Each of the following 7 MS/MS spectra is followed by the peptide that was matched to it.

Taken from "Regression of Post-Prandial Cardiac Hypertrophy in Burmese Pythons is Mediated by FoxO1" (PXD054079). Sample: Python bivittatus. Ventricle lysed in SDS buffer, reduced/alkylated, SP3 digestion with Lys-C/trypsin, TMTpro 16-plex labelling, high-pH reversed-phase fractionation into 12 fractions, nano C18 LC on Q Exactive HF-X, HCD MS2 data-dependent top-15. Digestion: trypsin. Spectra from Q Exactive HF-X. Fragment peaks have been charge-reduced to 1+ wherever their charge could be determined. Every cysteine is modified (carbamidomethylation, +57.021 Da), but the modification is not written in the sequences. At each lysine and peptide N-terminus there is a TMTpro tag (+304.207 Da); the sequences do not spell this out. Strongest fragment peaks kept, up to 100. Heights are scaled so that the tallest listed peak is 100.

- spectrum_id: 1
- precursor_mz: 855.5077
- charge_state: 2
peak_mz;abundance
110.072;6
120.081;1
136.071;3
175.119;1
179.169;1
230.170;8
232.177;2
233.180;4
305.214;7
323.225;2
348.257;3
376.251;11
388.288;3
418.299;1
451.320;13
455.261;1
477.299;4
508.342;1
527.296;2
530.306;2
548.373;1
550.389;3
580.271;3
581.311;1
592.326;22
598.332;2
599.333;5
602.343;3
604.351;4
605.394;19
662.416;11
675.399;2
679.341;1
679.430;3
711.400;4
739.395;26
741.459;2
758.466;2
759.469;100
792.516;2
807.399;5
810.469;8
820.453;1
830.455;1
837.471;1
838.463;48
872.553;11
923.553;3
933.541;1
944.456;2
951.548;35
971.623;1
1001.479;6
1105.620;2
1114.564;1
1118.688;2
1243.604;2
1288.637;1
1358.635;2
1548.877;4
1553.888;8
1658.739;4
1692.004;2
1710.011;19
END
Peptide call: ATDFVIPGPGK (99%)
Error: -0.0 ppm
Cleavages seen: 10 of 10
Taxon: Python bivittatus
Identified fragments: 120.081: immonium F, 305.214: intact tag, 348.257: a1, 376.251: b1, 451.320: y1, 477.299: b2, 508.342: y2, 592.326: b3, 605.394: y3, 662.416: y4, 711.400: a4, 739.395: b4, 759.469: y5, 810.469: a5, 820.453: b5-H2O, 838.463: b5, 872.553: y6, 923.553: a6, 933.541: b6-H2O, 951.548: b6, 971.623: y7, 1105.620: b8, 1118.688: y8, 1710.011: precursor

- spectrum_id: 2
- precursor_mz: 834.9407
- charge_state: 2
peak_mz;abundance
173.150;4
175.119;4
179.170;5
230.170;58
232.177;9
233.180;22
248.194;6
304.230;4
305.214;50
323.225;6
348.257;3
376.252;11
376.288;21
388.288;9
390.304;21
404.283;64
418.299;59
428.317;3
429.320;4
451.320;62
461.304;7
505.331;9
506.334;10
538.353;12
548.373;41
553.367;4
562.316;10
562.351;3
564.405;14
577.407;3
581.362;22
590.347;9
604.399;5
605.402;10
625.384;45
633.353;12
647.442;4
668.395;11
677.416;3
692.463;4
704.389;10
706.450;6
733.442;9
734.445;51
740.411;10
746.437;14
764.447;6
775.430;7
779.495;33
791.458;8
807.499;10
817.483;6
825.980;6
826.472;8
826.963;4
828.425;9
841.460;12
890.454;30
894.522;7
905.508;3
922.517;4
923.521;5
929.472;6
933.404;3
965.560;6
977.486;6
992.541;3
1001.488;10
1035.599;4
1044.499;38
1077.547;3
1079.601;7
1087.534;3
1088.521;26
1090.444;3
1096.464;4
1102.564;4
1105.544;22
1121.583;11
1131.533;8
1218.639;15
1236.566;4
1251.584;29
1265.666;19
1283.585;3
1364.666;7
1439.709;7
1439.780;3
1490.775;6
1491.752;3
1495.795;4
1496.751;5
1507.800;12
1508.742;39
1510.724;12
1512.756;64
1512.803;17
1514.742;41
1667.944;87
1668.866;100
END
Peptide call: LYSCTDSSK (99%)
Error: -1.0 ppm
Cleavages seen: 8 of 8
Taxon: Python bivittatus
Identified fragments: 305.214: intact tag, 390.304: a1, 418.299: b1, 451.320: y1, 538.353: y2, 553.367: a2, 581.362: b2, 625.384: y3, 668.395: b3, 740.411: y4, 828.425: b4, 841.460: y5, 929.472: b5, 1001.488: y6, 1044.499: b6, 1088.521: y7, 1131.533: b7, 1251.584: y8, 1668.866: precursor

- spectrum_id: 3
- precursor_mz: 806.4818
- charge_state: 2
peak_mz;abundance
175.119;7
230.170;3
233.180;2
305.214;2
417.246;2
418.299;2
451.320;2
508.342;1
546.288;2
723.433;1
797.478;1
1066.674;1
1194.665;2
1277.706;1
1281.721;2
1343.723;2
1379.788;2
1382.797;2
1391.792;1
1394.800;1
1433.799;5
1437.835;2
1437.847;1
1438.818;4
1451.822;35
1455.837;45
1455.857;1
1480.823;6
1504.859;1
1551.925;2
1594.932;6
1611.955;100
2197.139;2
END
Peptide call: LSKEEIER (90%)
Error: +0.1 ppm
Cleavages seen: 4 of 7
Taxon: Python bivittatus
Identified fragments: 175.119: y1, 305.214: intact tag, 417.246: y3, 418.299: b1, 546.288: y4, 797.478: precursor-H2O++, 1066.674: b4, 1194.665: y7, 1437.847: b7, 1611.955: precursor

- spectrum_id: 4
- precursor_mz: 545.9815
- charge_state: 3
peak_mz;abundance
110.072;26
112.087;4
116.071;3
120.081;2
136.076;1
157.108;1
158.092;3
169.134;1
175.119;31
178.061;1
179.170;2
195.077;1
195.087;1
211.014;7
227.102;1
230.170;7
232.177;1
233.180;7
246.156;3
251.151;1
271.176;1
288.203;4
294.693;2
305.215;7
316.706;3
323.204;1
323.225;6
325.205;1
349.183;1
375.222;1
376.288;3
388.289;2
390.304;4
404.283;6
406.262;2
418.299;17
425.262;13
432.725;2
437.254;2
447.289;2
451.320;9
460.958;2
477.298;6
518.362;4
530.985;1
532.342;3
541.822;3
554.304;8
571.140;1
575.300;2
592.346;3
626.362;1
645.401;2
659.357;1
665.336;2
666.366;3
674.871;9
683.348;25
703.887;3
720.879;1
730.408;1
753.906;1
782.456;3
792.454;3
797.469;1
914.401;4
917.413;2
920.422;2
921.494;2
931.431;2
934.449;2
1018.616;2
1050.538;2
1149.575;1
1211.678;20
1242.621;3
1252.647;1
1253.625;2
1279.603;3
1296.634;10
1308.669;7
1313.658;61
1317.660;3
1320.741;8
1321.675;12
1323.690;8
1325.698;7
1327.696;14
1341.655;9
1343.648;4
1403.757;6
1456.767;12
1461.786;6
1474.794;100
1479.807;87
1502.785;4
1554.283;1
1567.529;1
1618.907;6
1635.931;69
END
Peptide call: TKDEEHIR (99%)
Error: -0.6 ppm
Cleavages seen: 6 of 7
Taxon: Python bivittatus
Identified fragments: 110.072: immonium H, 112.087: immonium R-NH3, 157.108: y1-H2O, 158.092: y1-NH3, 175.119: y1, 271.176: y2-NH3, 288.203: y2, 305.215: intact tag, 406.262: b1, 425.262: y3, 477.298: b3++, 541.822: b4++, 554.304: y4, 665.336: y5-H2O, 674.871: b6++, 683.348: y5, 1211.678: b5, 1635.931: precursor

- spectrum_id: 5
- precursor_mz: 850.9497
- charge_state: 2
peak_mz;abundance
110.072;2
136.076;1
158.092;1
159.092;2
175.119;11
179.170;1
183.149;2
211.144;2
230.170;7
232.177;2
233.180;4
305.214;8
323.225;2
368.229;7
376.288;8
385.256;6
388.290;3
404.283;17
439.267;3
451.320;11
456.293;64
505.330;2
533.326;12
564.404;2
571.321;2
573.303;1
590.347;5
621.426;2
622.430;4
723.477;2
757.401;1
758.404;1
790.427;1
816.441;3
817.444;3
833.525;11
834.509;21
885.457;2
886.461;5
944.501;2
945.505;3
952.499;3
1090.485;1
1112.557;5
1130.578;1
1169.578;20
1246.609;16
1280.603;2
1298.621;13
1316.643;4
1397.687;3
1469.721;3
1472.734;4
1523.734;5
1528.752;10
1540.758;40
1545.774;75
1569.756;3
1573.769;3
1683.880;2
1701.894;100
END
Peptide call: VEGPEQWDAPIR (99%)
Error: -0.3 ppm
Cleavages seen: 9 of 11
Taxon: Python bivittatus
Identified fragments: 158.092: y1-NH3, 159.092: immonium W, 175.119: y1, 305.214: intact tag, 368.229: y3-NH3, 376.288: a1, 385.256: y3, 404.283: b1, 439.267: y4-NH3, 456.293: y4, 505.330: a2, 533.326: b2, 571.321: y5, 590.347: b3, 757.401: y6, 816.441: b5, 817.444: b5 isotope, 885.457: y7, 944.501: b6, 945.505: b6 isotope, 1130.578: b7, 1316.643: b9

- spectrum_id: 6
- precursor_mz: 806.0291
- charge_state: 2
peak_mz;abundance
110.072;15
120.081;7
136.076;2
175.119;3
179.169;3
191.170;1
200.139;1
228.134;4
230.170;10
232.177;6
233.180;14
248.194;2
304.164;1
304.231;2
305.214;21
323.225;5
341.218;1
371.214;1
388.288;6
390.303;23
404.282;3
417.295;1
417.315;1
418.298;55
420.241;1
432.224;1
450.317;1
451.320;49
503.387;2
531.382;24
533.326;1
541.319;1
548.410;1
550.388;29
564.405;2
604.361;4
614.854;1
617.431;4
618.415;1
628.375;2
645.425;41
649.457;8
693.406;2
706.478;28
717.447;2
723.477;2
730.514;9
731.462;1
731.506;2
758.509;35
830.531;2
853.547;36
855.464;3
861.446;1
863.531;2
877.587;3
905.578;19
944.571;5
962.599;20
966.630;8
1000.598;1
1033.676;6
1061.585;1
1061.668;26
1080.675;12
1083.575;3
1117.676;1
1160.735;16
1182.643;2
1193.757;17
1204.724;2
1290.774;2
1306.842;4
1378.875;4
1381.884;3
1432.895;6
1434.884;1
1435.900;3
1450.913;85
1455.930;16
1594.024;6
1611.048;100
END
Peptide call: ILNIFGVVK (99%)
Error: +1.2 ppm
Cleavages seen: 8 of 8
Taxon: Python bivittatus
Identified fragments: 120.081: immonium F, 200.139: LN-CO internal, 228.134: LN internal, 304.164: FGV internal, 305.214: intact tag, 341.218: LNI internal, 390.303: a1, 418.298: b1, 432.224: NIFG internal, 451.320: y1, 503.387: a2, 531.382: b2, 550.388: y2, 617.431: a3, 645.425: b3, 649.457: y3, 706.478: y4, 730.514: a4, 758.509: b4, 853.547: y5, 877.587: a5, 905.578: b5, 962.599: b6, 966.630: y6, 1033.676: a7, 1061.668: b7, 1080.675: y7, 1160.735: b8, 1193.757: y8, 1611.048: precursor

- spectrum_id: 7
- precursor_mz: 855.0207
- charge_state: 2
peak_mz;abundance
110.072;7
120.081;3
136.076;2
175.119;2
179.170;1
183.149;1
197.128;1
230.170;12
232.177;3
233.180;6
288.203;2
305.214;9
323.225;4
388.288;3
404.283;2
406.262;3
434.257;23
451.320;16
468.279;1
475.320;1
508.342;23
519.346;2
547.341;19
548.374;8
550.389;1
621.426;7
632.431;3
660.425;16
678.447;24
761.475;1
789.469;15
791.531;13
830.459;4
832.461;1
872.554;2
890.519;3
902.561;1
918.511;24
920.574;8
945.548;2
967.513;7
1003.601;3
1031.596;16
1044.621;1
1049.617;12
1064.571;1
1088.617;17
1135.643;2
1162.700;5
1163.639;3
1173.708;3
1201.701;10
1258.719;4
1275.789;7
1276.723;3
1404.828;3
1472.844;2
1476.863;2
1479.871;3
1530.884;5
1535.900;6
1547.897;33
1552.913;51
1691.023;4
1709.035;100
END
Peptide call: ELIEELGLGK (99%)
Error: +0.0 ppm
Cleavages seen: 9 of 9
Taxon: Python bivittatus
Identified fragments: 305.214: intact tag, 406.262: a1, 434.257: b1, 451.320: y1, 508.342: y2, 519.346: a2, 547.341: b2, 621.426: y3, 632.431: a3, 660.425: b3, 678.447: y4, 761.475: a4, 789.469: b4, 791.531: y5, 890.519: a5, 902.561: y6-H2O, 918.511: b5, 920.574: y6, 1003.601: a6, 1031.596: b6, 1049.617: y7, 1088.617: b7, 1162.700: y8, 1173.708: a8, 1201.701: b8, 1258.719: b9, 1275.789: y9, 1709.035: precursor